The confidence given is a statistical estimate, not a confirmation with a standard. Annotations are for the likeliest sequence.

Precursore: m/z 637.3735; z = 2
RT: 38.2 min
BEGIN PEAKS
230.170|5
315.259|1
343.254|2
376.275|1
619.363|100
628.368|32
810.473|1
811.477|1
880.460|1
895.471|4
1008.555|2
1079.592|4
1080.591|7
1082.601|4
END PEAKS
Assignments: 376.28 (y1), 343.25 (b1), 880.46 (b6-H2O), 315.26 (a1), 628.37 (parent-H2O++), 230.17 (cleaved tag)
Plausible peptides:
1. (+229.16)-IEDVDPK(+229.16) 90%
Theoretical neutral mass: 1272.7331 Da
Mass error: -0.5 ppm
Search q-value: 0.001
Protein match: Necdin (Ndn, P25233)
Protein's organism: Mus musculus
Order taken from the database: E2-P6

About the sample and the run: Sample from Mus musculus. Recorded for this sample: strain: C57BL/6J; material: quadriceps muscle; extract: TiO2 phosphopeptide enrichment (acetyl-lysine flow-through); sex: female; mixed groups: young, aged, aged + Corylin, pooled reference. The digest was prepared with trypsin. The data come from Orbitrap Fusion Lumos.